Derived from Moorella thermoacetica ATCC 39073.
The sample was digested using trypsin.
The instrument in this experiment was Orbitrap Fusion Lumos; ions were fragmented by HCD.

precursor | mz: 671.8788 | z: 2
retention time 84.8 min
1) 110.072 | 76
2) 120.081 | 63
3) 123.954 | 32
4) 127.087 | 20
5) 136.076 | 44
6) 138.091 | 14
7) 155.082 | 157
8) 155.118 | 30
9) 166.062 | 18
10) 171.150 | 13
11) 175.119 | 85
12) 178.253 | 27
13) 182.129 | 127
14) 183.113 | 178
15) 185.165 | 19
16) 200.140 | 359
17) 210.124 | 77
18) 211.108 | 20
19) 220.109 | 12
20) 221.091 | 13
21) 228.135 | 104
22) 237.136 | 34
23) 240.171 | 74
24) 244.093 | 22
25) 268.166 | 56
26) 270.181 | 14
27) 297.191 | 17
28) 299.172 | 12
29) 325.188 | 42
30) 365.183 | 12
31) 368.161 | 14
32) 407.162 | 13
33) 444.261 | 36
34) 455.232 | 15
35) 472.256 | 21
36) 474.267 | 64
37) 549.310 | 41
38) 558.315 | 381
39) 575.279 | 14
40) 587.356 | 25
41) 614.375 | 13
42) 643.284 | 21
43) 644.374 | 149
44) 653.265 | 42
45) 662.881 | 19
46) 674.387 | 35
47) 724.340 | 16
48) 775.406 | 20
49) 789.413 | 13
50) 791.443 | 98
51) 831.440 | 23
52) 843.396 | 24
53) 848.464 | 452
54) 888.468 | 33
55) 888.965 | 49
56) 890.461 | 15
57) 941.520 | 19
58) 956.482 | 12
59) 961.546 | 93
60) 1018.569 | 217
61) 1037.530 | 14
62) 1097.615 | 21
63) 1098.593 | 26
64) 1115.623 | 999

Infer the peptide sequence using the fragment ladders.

Precursor (2+) at m/z 671.8788: neutral mass 1341.743 Da.

y series, C-terminal end first, starting from the mass of water plus a proton (19.018):
y1 175.119: +156.101 = R
y? 474.267: +299.148 = possibly L/I + W (order not shown)
y? 587.356: +113.089 = L/I
y? 644.374: +57.018 = G
y? 791.443: +147.069 = F
y? 848.464: +57.021 = G
y? 961.546: +113.082 = L/I
y? 1018.569: +57.023 = G
y? 1115.623: +97.054 = P
End of the y ladder to MH+: 227.13 = possibly A + R, or L/I + N, or Q + V (order not shown)

For the b series, read from the N-terminus and start from a proton (1.007):
b2 228.135: +227.128 = possibly A + R, or L/I + N, or Q + V (order not shown)
b3 325.188: +97.053 = P

These singly charged ions give only part of the sequence: (227.128 Da)PGLGFGL(299.148 Da)R. Any L could be I.

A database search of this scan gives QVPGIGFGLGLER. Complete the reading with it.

227.128: QV, 227.127 by calculation
299.148: GLE, 299.148 by calculation
The peptide's calculated mass is 1341.740 Da.

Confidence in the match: 99%
Matched peaks: 1115.623 is y(11) | 848.464 is y(8) | 558.315 is y(11)^2 | 200.140 is a(2) | 1018.569 is y(10) | 155.082 is internal-PG | 644.374 is y(6) | 228.135 is b(2) | 791.443 is y(7) | 961.546 is y(9) | 175.119 is y(1) | 210.124 is b(2)-H2O | 474.267 is y(4) | 120.081 is imm(F) | 268.166 is internal-PGI | 325.188 is b(3) | 549.310 is y(11)-H2O^2 | 1098.593 is y(11)-NH3 | 587.356 is y(5) | 831.440 is y(8)-NH3 | 472.256 is internal-PGIGF | 1097.615 is y(11)-H2O | 127.087 is internal-PG-CO | 211.108 is b(2)-NH3 | 297.191 is a(3) | 365.183 is b(4)-NH3